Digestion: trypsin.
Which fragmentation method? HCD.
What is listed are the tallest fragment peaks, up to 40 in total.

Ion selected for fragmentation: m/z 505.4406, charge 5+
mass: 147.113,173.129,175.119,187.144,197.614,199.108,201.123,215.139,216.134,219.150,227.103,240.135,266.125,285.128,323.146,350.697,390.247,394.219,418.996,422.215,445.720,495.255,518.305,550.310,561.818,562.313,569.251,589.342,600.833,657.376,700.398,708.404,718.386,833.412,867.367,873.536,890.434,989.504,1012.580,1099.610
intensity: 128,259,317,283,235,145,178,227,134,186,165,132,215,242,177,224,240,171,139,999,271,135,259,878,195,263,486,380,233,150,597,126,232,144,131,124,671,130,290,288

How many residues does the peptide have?
A total of 23 residues.

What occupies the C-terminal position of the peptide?
Arginine, R.

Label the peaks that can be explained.
175.119 = y1, 216.134 = internal SK, 240.135 = y6(3+), 266.125 = b2, 285.128 = b5(2+), 323.146 = b3, 390.247 = y3, 394.219 = a4, 422.215 = b4, 445.720 = y8(2+), 495.255 = y9(2+), 518.305 = y4, 569.251 = b5, 589.342 = y5, 718.386 = y6, 833.412 = y7, 890.434 = y8, 989.504 = y9

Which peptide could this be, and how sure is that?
{"HQGVM(ox)VGMGQKDSYVGDEAQSKR": 0.98}

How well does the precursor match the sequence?
A theoretical m/z of 505.4401 puts the error at +1.0 ppm.